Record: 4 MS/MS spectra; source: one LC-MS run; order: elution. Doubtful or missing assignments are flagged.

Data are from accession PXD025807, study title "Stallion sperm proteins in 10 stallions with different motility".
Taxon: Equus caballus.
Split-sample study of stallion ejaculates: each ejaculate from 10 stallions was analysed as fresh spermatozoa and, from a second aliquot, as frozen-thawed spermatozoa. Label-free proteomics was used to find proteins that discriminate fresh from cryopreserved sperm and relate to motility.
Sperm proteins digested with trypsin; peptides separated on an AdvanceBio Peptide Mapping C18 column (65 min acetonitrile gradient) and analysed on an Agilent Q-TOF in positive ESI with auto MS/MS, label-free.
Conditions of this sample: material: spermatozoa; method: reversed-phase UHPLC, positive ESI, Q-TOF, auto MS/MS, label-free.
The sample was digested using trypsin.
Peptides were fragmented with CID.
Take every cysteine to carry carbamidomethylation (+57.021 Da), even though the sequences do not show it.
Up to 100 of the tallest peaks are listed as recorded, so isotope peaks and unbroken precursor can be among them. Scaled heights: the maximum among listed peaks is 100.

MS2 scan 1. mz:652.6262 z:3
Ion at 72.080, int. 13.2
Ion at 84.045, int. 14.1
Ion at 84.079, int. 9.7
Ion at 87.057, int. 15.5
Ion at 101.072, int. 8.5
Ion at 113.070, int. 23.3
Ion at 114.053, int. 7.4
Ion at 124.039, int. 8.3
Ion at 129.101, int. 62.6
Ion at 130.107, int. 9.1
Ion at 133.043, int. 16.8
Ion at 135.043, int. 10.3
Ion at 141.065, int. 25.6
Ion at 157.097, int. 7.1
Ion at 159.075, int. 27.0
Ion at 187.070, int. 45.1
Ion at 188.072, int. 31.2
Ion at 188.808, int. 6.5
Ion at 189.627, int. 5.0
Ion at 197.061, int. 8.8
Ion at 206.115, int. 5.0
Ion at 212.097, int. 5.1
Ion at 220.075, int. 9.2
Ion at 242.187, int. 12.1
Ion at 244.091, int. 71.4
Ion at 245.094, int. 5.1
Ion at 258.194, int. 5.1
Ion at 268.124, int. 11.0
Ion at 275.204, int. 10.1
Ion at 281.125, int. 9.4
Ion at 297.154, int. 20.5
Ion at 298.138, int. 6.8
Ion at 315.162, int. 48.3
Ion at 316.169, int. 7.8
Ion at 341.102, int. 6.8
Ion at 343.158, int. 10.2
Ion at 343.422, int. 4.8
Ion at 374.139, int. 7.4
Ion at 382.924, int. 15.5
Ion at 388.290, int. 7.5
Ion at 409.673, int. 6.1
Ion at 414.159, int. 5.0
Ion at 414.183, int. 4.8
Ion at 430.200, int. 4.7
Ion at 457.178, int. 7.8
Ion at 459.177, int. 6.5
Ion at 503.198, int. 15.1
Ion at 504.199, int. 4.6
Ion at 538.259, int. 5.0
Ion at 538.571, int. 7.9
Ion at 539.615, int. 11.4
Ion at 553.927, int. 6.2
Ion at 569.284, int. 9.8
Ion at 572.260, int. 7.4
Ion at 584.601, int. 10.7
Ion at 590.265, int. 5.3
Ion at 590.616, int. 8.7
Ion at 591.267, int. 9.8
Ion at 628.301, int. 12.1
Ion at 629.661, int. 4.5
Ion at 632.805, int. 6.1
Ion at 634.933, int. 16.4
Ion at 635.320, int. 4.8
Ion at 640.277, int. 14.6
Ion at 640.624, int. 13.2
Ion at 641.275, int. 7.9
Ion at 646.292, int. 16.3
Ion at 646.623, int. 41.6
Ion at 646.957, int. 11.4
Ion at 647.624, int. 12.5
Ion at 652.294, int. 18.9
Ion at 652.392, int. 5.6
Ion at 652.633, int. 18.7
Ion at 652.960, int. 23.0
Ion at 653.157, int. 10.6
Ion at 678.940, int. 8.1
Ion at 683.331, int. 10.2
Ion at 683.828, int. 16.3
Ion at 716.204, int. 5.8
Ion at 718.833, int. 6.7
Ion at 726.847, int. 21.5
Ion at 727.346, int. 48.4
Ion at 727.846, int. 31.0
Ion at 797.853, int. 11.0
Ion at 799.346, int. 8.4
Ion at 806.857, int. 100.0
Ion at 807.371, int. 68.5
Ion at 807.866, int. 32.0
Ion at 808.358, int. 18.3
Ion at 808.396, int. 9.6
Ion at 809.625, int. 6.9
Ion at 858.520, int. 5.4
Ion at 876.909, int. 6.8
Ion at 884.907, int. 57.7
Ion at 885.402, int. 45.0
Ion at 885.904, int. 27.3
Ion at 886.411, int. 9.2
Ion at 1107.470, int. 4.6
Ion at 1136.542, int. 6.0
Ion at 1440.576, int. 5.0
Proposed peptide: GEGVCSTQNSQQCMLKK via the M+1 peak (90%)
Peak annotations: [(806.857, "y13^2+"), (244.091, "b3"), (129.101, "y1-H2O"), (884.907, "y15^2+"), (727.346, "y12^2+ 13C"), (315.162, "a4"), (187.070, "b2"), (885.402, "y15^2+ 13C"), (646.623, "prec-NH3^3+"), (727.846, "y12^2+ 13C2"), (885.904, "y15^2+ 13C2"), (159.075, "a2"), (726.847, "y12^2+"), (652.294, "prec^3+"), (652.633, "prec^3+ 13C"), (133.043, "imm(C(cam))"), (646.292, "prec-H2O^3+"), (683.828, "y11^2+ 13C"), (503.198, "b5"), (84.045, "imm(E-H2O)"), (72.080, "imm(V)"), (646.957, "prec-NH3^3+ 13C"), (797.853, "y13-H2O^2+"), (343.158, "b4"), (683.331, "y11^2+"), (275.204, "y2"), (886.411, "y15^2+ 13C3"), (101.072, "imm(Q)"), (388.290, "y3"), (632.805, "y10^2+"), (1136.542, "y9"), (245.094, "b3 13C"), (504.199, "b5 13C")]

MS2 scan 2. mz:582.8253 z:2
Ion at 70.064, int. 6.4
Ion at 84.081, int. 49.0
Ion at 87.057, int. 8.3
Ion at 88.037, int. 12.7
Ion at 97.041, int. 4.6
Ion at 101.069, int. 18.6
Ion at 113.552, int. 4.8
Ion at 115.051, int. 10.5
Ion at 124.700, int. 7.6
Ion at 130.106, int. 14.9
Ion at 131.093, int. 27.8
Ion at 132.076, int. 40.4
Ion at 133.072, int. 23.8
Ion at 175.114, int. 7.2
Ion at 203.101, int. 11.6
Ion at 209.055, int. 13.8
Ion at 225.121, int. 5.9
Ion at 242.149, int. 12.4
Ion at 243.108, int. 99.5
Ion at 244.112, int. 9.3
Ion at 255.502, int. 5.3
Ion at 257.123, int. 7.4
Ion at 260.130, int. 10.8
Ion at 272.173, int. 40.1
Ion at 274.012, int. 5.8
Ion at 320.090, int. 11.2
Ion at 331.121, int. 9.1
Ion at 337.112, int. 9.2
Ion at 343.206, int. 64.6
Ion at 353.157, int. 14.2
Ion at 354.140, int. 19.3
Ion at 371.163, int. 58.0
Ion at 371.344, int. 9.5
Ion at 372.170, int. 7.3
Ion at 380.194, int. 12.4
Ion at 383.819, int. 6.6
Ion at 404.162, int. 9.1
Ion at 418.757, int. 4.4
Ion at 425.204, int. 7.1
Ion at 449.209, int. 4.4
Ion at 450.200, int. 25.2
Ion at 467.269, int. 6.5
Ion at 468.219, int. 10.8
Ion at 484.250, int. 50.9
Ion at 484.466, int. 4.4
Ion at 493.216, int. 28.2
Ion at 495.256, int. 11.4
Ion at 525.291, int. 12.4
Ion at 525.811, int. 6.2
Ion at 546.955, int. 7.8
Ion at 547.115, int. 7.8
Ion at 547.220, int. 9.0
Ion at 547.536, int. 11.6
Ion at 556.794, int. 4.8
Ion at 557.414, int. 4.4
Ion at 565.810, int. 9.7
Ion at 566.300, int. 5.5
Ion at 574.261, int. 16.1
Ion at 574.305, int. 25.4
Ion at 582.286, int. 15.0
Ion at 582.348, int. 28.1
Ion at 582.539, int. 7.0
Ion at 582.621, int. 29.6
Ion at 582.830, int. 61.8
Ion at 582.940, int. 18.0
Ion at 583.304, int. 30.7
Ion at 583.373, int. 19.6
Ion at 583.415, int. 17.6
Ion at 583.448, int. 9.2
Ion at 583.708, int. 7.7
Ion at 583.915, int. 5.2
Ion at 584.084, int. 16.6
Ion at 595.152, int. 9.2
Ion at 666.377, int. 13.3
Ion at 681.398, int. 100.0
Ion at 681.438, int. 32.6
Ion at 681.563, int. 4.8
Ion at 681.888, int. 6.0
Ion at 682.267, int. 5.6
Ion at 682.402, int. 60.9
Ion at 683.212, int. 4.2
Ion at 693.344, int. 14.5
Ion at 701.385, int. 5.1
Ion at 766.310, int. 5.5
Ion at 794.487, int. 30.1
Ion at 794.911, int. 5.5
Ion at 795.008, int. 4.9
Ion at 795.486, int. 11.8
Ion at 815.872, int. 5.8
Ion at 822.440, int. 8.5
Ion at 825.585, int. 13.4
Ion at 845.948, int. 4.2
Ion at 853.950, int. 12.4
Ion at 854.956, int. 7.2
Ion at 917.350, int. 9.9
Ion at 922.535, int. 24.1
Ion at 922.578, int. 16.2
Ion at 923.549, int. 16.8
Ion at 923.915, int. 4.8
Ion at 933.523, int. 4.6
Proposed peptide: no confident match

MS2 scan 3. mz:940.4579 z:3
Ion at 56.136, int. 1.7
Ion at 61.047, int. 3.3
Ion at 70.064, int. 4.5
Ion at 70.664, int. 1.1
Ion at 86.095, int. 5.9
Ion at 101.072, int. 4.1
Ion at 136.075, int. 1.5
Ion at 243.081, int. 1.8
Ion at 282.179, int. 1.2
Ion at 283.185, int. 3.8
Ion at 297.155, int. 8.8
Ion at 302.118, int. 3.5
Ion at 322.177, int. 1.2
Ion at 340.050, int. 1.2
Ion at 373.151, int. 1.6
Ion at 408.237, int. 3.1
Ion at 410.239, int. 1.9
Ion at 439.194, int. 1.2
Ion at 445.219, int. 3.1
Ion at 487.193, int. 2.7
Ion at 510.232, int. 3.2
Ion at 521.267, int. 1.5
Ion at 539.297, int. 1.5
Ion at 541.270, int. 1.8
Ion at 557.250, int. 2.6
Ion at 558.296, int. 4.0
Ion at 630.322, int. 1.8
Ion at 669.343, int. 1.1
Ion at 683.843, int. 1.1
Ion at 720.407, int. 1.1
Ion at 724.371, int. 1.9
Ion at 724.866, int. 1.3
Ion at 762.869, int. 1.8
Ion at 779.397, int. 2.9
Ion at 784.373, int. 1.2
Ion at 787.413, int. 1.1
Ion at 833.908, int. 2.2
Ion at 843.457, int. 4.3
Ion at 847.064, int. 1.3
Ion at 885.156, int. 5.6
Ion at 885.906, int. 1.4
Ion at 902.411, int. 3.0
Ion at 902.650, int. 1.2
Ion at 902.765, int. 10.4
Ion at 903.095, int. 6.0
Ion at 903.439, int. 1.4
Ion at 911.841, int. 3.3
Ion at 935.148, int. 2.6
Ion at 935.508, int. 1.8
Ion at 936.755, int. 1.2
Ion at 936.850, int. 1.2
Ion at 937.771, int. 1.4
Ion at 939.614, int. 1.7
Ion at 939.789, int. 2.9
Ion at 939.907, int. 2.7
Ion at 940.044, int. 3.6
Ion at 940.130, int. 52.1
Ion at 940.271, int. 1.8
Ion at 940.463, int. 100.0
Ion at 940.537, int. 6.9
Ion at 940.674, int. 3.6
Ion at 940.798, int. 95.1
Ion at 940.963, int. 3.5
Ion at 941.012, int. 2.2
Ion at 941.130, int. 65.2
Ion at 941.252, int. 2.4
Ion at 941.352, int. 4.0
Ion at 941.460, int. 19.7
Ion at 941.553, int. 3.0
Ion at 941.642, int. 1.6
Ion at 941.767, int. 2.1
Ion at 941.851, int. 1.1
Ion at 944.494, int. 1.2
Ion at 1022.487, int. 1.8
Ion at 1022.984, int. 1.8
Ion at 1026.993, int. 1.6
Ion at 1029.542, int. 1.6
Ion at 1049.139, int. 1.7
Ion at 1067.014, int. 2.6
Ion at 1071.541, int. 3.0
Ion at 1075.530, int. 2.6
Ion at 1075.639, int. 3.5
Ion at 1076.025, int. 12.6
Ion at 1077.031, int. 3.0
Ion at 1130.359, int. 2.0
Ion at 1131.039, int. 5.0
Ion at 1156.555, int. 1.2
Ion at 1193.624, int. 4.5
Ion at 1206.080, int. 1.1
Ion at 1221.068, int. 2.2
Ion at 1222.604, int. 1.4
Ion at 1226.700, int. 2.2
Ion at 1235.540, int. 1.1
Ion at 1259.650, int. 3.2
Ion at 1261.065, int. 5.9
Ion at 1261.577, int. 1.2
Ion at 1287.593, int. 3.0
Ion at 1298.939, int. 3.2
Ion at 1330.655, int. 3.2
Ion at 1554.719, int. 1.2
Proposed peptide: IPAQMQPTASMTNTSPQTRPVAMMTK via the M+1 peak (40%); else IPAQMQPTASMTN[Deamidated]TSPQTRPVAMMTK (15%); else another sequence or form (45%)
Deamidation and a 13C precursor both add about 1 Da.
Peak annotations under the best match: [(940.463, "prec^3+ 13C"), (940.798, "prec^3+ 13C2"), (941.130, "prec^3+ 13C3"), (940.130, "prec^3+"), (1076.025, "y20^2+ 13C"), (86.095, "imm(L/I)"), (1131.039, "y21-NH3^2+"), (70.064, "imm(P)"), (101.072, "imm(Q)"), (510.232, "y4"), (1259.650, "y11"), (1067.014, "y20-NH3^2+"), (1075.530, "y20^2+"), (410.239, "b4"), (724.371, "y13^2+"), (541.270, "b5"), (630.322, "y11^2+"), (1026.993, "y19^2+"), (724.866, "y13^2+ 13C"), (1156.555, "b11"), (282.179, "b3"), (669.343, "b6")]

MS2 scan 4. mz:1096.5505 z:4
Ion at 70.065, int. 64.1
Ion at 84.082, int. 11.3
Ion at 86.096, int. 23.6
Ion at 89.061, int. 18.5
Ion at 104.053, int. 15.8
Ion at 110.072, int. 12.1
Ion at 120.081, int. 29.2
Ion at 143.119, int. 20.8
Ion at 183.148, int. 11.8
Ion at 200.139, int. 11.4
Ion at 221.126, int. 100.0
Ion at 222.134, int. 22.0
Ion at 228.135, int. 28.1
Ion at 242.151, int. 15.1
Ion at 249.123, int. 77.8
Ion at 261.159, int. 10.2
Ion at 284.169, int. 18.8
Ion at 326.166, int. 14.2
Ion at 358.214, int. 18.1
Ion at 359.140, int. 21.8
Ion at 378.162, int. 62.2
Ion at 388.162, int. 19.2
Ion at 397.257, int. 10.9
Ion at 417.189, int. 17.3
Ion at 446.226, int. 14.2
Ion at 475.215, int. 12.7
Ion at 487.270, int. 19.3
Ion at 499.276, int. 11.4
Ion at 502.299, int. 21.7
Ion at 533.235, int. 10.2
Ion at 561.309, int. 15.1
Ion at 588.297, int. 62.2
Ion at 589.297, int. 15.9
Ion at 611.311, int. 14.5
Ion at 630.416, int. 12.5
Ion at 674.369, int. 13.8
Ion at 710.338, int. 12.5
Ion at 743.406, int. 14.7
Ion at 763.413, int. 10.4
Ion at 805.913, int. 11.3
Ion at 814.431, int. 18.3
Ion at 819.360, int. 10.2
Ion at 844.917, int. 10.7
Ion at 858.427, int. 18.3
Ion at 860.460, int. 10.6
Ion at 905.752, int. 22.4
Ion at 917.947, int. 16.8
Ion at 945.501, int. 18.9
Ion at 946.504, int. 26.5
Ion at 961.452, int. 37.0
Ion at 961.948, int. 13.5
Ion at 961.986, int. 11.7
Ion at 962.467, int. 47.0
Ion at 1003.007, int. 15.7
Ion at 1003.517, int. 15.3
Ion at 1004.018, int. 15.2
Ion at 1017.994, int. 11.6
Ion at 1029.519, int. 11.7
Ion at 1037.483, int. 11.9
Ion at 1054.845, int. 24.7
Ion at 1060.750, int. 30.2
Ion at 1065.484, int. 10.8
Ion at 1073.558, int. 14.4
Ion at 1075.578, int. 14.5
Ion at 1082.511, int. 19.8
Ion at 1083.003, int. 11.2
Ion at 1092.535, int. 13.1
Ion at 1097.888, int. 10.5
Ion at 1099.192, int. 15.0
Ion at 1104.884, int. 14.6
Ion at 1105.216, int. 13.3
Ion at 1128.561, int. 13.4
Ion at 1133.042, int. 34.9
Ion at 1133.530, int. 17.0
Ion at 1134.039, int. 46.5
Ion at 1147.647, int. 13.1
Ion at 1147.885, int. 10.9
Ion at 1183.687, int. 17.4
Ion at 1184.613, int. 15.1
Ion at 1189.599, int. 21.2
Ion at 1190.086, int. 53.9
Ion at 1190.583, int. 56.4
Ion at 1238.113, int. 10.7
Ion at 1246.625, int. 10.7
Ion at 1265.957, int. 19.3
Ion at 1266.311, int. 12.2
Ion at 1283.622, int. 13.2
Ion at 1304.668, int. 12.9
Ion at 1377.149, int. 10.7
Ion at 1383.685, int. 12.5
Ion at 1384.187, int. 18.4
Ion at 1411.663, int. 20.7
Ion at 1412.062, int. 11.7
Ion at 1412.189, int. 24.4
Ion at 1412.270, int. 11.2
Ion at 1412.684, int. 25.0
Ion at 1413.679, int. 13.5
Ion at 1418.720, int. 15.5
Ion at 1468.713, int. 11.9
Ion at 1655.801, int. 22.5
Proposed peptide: TFEPLPFLQFINLGCNLLTELSFGTFQAWHGMQFLHK via the M+1 peak (60%); else TFEPLPFLQFIN[Deamidated]LGCNLLTELSFGTFQAWHGMQFLHK (15%); else TFEPLPFLQFINLGCN[Deamidated]LLTELSFGTFQAWHGMQFLHK (5%); else another sequence or form (20%)
Peak annotations under the best match: [(221.126, "a2"), (249.123, "b2"), (70.065, "imm(P)"), (378.162, "b3"), (588.297, "b5"), (961.452, "y16^2+"), (1133.042, "y19^2+"), (120.081, "imm(F)"), (946.504, "b8 13C"), (1054.845, "y27^3+"), (86.096, "imm(L/I)"), (502.299, "internal LQFI"), (1189.599, "y20^2+"), (1411.663, "y24^2+"), (1082.511, "y18^2+"), (388.162, "internal CNL"), (945.501, "b8"), (284.169, "y2"), (917.947, "y15^2+"), (589.297, "b5 13C"), (104.053, "imm(M)"), (1073.558, "b9"), (961.948, "y16^2+ 13C"), (475.215, "b4"), (110.072, "imm(H)"), (1017.994, "y17^2+"), (397.257, "y3")]